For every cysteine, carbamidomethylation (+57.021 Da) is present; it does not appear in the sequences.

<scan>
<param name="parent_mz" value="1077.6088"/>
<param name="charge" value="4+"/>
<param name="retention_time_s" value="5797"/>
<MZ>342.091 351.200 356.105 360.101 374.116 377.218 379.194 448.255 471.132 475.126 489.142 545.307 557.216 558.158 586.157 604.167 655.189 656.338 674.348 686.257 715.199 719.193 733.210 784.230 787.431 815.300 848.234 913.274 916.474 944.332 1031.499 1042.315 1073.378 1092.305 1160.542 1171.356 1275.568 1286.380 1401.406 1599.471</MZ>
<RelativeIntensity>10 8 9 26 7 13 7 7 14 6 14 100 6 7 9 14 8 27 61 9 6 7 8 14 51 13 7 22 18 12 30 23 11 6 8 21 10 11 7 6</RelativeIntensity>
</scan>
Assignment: KEDS(+79.97)DEEEEDDS(+79.97)EEDDEDDEDEDEDEDEIEPAVMK
Certainty: 99%
Other candidates: nothing close
PTMs: phosphorylation on S4 and phosphorylation on S12 | Chemical formula: C160H237N37O96P2S | Monoisotopic mass: 4306.3997 Da | Precursor mass error: +1.5 ppm | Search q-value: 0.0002 | Neutral mass: 4306.406 Da | Order taken from the database: K1-D5, S12-E24, V33-K35
Peak assignments: 342.091 EDD-H2O internal; 356.105 DEE-H2O internal; 360.101 EDD internal; 374.116 DEE internal; 377.218 y_3; 448.255 y_4; 475.126 DDED internal; 489.142 EEDD internal; 545.307 y_5; 557.216 b_5-H3PO4; 655.189 b_5; 656.338 y_6-H2O; 674.348 y_6; 686.257 b_6-H3PO4; 784.230 b_6; 787.431 y_7; 815.300 b_7-H3PO4; 913.274 b_7; 916.474 y_8; 944.332 b_8-H3PO4; 1031.499 y_9; 1042.315 b_8; 1073.378 b_9-H3PO4; 1160.542 y_10; 1171.356 b_9; 1275.568 y_11; 1286.380 b_10; 1401.406 b_11; 1599.471 b_13-H3PO4

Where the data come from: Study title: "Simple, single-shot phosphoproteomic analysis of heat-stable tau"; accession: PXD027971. Species in the dataset: Macaca mulatta and Rattus norvegicus. The study develops an antibody-free, single-shot LC-MS/MS method to profile phosphorylation across the whole heat-stable tau protein, first in young versus aged rat frontal cortex and then in rhesus macaque prefrontal cortex. Macaques of different ages, young (<18 years) and aged (>18 years), including an aged animal with known low tau phosphorylation, were analysed. Each sample was run as total lysate and after TiO2 phosphopeptide enrichment, using either DTT or TCEP reduction. Heat-stable (boiled, high salt, beta-mercaptoethanol) brain lysate; DTT or TCEP reduction, iodoacetamide alkylation, trypsin digestion, C18 desalting; total or TiO2-enriched phosphopeptides; nanoAcquity C18 140 min gradient, Q Exactive Plus, top-20 DDA HCD. Conditions of this sample: material: dorsolateral prefrontal cortex; time: 7 years of age; age group: young; extract: heat-stable fraction, TiO2 phosphopeptide enrichment. Proteins were subjected to digestion with trypsin.